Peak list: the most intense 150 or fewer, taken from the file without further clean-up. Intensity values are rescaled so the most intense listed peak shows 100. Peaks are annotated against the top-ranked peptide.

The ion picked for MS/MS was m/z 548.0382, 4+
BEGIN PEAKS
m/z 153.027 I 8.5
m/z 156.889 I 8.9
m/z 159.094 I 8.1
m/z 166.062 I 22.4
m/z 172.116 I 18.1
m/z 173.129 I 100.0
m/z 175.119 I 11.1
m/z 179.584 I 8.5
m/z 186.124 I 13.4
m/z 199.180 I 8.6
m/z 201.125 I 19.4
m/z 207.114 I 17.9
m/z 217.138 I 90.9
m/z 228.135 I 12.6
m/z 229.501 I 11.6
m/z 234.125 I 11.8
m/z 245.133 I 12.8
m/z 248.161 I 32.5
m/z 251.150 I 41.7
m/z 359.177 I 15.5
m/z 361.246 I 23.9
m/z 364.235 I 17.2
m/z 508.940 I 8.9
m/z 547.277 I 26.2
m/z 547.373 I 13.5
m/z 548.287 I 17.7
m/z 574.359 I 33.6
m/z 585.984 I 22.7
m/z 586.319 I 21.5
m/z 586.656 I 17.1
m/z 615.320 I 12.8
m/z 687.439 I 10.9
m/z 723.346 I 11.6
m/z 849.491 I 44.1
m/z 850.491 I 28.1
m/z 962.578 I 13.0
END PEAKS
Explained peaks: {"248.16": "y2+ +TK", "361.25": "y3+ +I", "574.36": "y5+ +NV", "687.44": "y6+ +L", "251.15": "b2+ +IH", "364.24": "b3+ +I"}
Best hit: IHIDEDNKFQDFLNVITK
Confidence: 0.90
PTMs: none; Neutral mass: 2188.124 Da

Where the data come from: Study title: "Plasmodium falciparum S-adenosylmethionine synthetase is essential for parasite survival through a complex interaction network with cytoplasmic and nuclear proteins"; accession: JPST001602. Recorded for this sample: organism: Plasmodium falciparum; strain: NF54; extract: streptavidin pull-down of biotinylated proteins; method: nanoLC-MS/MS Orbitrap Exploris 480 DDA positive mode. Proteins were digested with trypsin. The technique used to fragment the peptides was HCD.